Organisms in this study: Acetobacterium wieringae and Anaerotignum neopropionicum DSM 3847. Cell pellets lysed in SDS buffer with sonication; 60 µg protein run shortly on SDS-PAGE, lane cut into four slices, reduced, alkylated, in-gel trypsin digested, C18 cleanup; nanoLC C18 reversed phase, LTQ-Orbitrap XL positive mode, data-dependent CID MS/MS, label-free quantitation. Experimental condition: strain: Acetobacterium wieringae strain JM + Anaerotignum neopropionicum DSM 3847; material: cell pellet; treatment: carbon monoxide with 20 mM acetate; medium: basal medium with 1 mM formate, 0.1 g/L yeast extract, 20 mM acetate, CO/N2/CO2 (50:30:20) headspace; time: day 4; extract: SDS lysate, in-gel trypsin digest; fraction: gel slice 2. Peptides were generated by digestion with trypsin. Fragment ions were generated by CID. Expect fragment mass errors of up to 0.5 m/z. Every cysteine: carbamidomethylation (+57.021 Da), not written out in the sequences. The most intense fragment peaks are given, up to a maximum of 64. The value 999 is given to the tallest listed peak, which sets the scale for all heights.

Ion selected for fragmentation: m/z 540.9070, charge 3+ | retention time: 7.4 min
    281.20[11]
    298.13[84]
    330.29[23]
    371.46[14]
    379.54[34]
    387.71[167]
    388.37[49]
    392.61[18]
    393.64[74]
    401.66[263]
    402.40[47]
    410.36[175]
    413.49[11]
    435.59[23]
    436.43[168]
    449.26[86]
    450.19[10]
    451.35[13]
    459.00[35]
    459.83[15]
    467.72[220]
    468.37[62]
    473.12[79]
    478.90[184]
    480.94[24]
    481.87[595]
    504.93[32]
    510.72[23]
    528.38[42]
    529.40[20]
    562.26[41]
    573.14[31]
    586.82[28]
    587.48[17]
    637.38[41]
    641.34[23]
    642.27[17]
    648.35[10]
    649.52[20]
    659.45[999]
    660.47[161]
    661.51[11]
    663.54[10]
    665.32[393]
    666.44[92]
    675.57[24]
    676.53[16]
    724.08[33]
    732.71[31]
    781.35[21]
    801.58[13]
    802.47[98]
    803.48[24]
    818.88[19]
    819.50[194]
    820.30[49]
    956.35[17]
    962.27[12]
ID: RNPCHHCPIGCGR
Assignment confidence: 99%
Lower-ranked matches: none
Chemical formula: C63H101N27O18S3 | Precursor mass error: +0.7 ppm
Interpreted peaks: 659.45: y6, 481.87: b7^2+, 665.32: b5, 819.50: y7, 478.90: y8^2+, 410.36: y7^2+, 660.47: y6 isotope, 802.47: b6, 666.44: b5 isotope, 449.26: y4, 820.30: y7 isotope, 528.38: b4, 562.26: y5, 637.38: a5, 586.82: b9^2+, 803.48: b6 isotope, 330.29: y6^2+, 450.19: y4 isotope